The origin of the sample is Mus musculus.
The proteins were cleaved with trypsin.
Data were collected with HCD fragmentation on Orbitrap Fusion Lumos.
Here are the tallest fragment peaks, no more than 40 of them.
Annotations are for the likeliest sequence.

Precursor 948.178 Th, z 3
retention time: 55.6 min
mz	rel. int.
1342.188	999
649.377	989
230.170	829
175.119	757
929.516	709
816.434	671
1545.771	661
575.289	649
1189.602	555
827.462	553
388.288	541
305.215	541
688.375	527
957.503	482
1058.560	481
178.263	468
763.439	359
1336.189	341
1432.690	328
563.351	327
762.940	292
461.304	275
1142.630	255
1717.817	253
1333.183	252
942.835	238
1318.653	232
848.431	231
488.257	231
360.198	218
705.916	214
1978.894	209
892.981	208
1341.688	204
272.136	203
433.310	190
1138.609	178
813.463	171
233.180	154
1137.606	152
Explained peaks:
* 175.119 = y1
* 272.136 = y2-17
* 305.215 = whole tag
* 360.198 = y3
* 433.310 = b1
* 488.257 = y4
* 563.351 = b4^2+
* 575.289 = y5
* 649.377 = b6^2+
* 688.375 = y6
* 705.916 = b7^2+
* 762.940 = b8^2+
* 763.439 = b8^2+ iso1
* 816.434 = y7
* 827.462 = b9^2+
* 892.981 = b10^2+
* 929.516 = y8
* 957.503 = b11^2+
* 1058.560 = y9
* 1189.602 = y10
* 1318.653 = y11
* 1432.690 = y12
* 1545.771 = y13
* 1717.817 = y15
Best hit: [+304.2071]-KK[+304.2071]MEGDLNEMEIQLSQANR
Posterior probability: 0.90
Not ruled out: K[+304.2071]K[+304.2071]MEGDLNEMEIQLSQANR (0.10)
The site of the modification is ambiguous.
Mods: a TMTpro tag on the N-terminus and a TMTpro tag on K2
Formula: C107[13C]14H206N30[15N]4O39S2
Theoretical neutral mass: 2841.4974 Da
Share of listed intensity explained: 66%
Neutral mass: 2841.512 Da
Stretches of unproven order: K2-E4, G5-D6, A17-N18